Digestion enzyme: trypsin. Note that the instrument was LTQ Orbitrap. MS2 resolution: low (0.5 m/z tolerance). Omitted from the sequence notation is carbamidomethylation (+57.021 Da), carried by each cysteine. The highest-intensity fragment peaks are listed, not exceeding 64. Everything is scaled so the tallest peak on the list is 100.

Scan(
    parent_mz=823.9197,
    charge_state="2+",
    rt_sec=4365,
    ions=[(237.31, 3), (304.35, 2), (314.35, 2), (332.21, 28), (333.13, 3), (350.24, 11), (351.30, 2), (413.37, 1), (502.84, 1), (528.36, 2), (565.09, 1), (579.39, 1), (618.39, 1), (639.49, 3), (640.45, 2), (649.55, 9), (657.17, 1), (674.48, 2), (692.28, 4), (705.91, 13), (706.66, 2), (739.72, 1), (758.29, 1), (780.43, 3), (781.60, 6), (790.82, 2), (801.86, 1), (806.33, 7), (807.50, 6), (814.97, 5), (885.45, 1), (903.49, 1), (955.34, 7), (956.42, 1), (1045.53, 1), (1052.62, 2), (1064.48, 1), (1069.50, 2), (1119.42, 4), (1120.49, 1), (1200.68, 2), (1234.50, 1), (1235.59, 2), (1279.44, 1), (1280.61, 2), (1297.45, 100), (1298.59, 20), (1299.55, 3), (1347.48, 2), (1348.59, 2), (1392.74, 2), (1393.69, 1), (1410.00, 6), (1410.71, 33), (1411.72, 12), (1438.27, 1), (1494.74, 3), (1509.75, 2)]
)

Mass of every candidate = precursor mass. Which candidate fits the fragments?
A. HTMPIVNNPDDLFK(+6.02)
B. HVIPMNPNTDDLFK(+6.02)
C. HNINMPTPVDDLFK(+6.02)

Choice B (HVIPMNPNTDDLFK(+6.02)). Count the b and y ions that match: 10 for A, 20 for B and 9 for C.

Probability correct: 0.99
Identified fragments: 237.31 is b2 | 332.21 is b3-H2O | 350.24 is b3 | 351.30 is b3 13C | 528.36 is y4 | 649.55 is y11 2+ | 692.28 is b6 | 705.91 is y12 2+ | 814.97 is precursor-H2O 2+ | 955.34 is y8 | 956.42 is y8 13C | 1069.50 is y9 | 1119.42 is b10 | 1120.49 is b10 13C | 1280.61 is y11-NH3 | 1297.45 is y11 | 1298.59 is y11 13C | 1410.71 is y12 | 1411.72 is y12 13C | 1494.74 is b13